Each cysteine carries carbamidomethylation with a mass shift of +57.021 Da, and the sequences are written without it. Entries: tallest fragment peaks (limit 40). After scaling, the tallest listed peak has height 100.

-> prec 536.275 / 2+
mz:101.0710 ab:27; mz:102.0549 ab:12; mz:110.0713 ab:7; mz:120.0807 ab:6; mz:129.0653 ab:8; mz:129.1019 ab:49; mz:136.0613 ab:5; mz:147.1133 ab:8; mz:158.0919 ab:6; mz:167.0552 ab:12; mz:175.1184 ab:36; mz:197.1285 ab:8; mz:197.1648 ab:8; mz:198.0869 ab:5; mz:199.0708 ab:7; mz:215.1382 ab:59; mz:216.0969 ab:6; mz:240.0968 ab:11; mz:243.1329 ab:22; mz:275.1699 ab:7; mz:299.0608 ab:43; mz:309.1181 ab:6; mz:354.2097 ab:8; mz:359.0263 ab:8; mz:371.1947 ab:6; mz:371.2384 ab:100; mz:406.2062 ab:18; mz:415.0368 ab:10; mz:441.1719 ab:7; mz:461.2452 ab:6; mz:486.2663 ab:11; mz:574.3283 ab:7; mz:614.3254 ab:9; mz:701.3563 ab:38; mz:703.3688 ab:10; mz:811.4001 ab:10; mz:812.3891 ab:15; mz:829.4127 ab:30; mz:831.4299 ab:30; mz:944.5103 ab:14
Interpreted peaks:
- 175.1184: y1 +R
- 371.2384: y3 +PV
- 486.2663: y4 +D
- 614.3254: y5 +Q
- 701.3563: y6 +S
- 829.4127: y7 +Q
- 243.1329: b2 +LE
- 371.1947: b3 +Q
- 158.0919: y1-NH3
- 354.2097: y3-NH3
- 811.4001: y7-H2O
- 812.3891: y7-NH3
- 406.2062: y7-H2O++
- 215.1382: a2
- 197.1285: PV internal
- 198.0869: QS-H2O internal
- 216.0969: QS internal
- 101.0710: immonium Q
- 102.0549: immonium E
Best candidate: LEQSQDPVR
ID confidence: 99%
Modifications: none
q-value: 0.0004

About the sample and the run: Protease used: trypsin. Measured on Q Exactive (HCD).